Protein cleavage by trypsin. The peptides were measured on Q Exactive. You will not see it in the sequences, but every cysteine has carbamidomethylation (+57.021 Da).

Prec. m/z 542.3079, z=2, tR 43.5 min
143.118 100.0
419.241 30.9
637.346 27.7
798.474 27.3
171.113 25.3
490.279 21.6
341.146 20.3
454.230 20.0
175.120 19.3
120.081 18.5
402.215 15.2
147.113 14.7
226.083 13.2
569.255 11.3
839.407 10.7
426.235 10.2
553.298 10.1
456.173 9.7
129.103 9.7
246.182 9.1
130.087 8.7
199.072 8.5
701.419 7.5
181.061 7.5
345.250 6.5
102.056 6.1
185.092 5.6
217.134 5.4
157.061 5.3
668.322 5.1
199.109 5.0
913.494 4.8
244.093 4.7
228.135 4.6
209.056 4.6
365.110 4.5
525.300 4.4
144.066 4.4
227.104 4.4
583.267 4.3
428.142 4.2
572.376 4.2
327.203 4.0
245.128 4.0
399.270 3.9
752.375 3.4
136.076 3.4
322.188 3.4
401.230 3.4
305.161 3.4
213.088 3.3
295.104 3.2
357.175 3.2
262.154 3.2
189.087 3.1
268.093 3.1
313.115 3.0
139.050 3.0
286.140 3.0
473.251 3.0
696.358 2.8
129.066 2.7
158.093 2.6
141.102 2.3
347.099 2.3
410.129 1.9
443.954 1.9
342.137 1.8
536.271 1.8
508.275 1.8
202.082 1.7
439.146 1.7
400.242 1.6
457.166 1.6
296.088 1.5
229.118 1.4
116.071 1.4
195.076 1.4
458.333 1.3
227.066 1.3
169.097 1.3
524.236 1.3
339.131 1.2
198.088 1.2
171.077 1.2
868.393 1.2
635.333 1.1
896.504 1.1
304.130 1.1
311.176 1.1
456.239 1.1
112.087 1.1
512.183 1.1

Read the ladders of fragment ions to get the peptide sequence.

Precursor m/z 542.3079, charge 2+, neutral mass 1082.601 Da.

From a start of water plus a proton (19.018), the y ions read from the C-terminal end:
y1 147.113: +128.095 = K
y2 246.182: +99.069 = V
y3 345.250: +99.068 = V
y4 458.333: +113.083 = L/I
y5 572.376: +114.043 = N
y6 701.419: +129.043 = E
y7 798.474: +97.055 = P
y8 913.494: +115.020 = D
From the last y ion up to MH+: 170.11 = a mass that would fit A + V, or G + L/I

b ladder (N-terminus first), start = proton (1.007):
b2 171.113: +170.106 = a mass that would fit A + V, or G + L/I
b3 286.140: +115.027 = D

Partial sequence: (170.106 Da)DPENLVVK. L = Leu or Ile.

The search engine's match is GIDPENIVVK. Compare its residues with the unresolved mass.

170.106 = GI (calculated 170.106)
Total: 1082.597 Da calculated, 1082.601 Da from the precursor.

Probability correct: 0.99
Peak annotations:
Imm-E: 102.06
y1-H2O: 129.10
y1-NH3: 130.09
a2: 143.12
y1: 147.11
b2: 171.11
y2: 246.18
b3: 286.14
int. NIV: 327.20
int. PEN: 341.15
y3: 345.25
int. ENI: 357.18
int. PENI: 454.23
int. DPEN: 456.17
y4: 458.33
int. PENIV: 553.30
y5: 572.38
y6: 701.42
y7: 798.47
y8: 913.49